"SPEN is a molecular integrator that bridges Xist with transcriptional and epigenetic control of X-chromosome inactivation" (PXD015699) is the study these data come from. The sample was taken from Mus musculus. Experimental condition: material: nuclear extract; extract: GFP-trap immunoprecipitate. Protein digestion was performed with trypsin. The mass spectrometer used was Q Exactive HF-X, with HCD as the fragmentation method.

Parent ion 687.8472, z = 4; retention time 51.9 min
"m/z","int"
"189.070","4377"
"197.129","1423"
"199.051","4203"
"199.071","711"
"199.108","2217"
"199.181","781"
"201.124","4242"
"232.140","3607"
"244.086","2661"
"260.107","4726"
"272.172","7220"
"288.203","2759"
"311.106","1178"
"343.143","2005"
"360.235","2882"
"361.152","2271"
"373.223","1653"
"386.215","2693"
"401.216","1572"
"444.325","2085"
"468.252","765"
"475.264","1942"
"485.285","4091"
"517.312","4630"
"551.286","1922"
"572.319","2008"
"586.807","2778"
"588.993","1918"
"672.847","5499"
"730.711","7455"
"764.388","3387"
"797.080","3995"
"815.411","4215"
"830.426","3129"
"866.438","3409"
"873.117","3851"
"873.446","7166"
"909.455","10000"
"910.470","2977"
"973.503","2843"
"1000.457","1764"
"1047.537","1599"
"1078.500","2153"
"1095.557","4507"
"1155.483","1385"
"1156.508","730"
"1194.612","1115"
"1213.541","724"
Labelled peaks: 272.172 y2; 401.216 y3; 551.286 y10++; 586.807 y11++; 672.847 y13++; 815.411 y16++; 909.455 y18++; 973.503 y19++; 1095.557 y21++; 730.711 y21+++; 764.388 y22+++; 1194.612 y23++; 830.426 y24+++; 873.117 y26+++; 189.070 b2; 260.107 b3; 361.152 b4; 343.143 b4-H2O; 199.108 internal TP; 201.124 internal VT; 373.223 internal PFK; 873.446 y26+++ isotope
Match: MGATPTPFKSTGDITAAGVTEASREPR (confidence 99%)
Monoisotopic mass: 2747.3548 Da; Mass error: +1.8 ppm; Cleavages seen: 14 of 26